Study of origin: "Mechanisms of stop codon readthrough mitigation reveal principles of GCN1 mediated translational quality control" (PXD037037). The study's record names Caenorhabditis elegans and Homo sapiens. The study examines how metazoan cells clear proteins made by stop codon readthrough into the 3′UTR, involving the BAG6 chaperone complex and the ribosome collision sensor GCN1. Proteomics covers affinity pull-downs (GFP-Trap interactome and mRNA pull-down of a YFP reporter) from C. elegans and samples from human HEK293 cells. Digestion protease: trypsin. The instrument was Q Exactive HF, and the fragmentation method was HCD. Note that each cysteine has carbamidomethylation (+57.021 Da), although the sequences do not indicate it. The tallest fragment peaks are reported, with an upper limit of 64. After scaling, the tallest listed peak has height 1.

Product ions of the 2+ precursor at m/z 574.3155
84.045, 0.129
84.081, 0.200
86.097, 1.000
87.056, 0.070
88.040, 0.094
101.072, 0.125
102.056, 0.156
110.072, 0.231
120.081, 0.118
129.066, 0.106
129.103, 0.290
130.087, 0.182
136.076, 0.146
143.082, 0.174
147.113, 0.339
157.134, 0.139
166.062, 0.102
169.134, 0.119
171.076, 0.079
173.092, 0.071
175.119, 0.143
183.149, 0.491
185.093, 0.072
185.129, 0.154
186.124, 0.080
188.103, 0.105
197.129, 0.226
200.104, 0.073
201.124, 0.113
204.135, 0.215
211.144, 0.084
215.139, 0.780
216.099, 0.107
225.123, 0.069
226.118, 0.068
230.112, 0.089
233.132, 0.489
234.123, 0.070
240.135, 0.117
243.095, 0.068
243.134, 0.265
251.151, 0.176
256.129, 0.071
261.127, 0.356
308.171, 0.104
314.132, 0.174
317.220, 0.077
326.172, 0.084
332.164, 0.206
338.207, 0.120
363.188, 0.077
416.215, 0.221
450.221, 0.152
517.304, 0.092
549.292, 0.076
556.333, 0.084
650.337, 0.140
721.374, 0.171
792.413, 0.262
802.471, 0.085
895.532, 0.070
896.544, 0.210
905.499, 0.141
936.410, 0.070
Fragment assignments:
y1	147.113
y3	363.188
y4	450.221
y5	549.292
y6	650.337
y7	721.374
y8	792.413
y9	905.499
b2	243.134
y1-H2O	129.103
y1-NH3	130.087
b2-H2O	225.123
b3-H2O	338.207
a1	102.056
a2	215.139
imm(E-H2O)	84.045
imm(K-NH3)	84.081
imm(L/I)	86.097
Top candidate: EIIAATVSSEK - 99%
Mods: none
Monoisotopic mass: 1146.6132 Da
Error: +2.8 ppm
Explained intensity: 41%
Backbone bonds with an ion: 8 of 10
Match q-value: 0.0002
Neutral mass: 1146.616 Da
Order not fixed by the main ion series: E1-I2, S9-E10